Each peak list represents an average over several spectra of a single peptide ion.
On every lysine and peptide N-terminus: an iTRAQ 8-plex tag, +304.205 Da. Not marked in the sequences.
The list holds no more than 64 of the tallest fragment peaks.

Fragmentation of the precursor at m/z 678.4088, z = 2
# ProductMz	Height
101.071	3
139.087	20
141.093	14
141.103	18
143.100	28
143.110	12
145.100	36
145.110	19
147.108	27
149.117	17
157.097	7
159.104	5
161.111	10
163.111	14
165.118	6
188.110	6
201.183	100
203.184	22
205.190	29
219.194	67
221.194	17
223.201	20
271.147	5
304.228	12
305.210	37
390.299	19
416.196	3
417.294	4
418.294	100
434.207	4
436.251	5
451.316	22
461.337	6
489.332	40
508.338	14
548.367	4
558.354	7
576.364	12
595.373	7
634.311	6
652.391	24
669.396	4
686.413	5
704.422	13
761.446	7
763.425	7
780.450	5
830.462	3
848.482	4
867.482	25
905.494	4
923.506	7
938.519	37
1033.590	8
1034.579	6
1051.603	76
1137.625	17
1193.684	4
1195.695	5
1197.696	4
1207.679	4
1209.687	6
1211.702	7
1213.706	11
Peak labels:
* 101.071 = imm. Q
* 305.210 = tag ion
* 390.299 = a1
* 418.294 = b1
* 451.316 = y1
* 461.337 = a2
* 489.332 = b2
* 508.338 = y2
* 548.367 = a3
* 558.354 = b3-18
* 576.364 = b3
* 595.373 = y3
* 652.391 = y4
* 669.396 = precursor-18^2
* 686.413 = b4-18
* 704.422 = b4
* 761.446 = b5
* 763.425 = y5-17
* 780.450 = y5
* 830.462 = b6-18
* 848.482 = b6
* 867.482 = y6
* 905.494 = b7
* 938.519 = y7
Matches: {"LASQGSGK": "99%"}
Mods: only the fixed ones | Cleavages seen: 7 of 7 | Protein's organism: Escherichia coli | Order not shown by the fragments: none

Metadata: Organism: Escherichia coli. Fragmentation technique: HCD.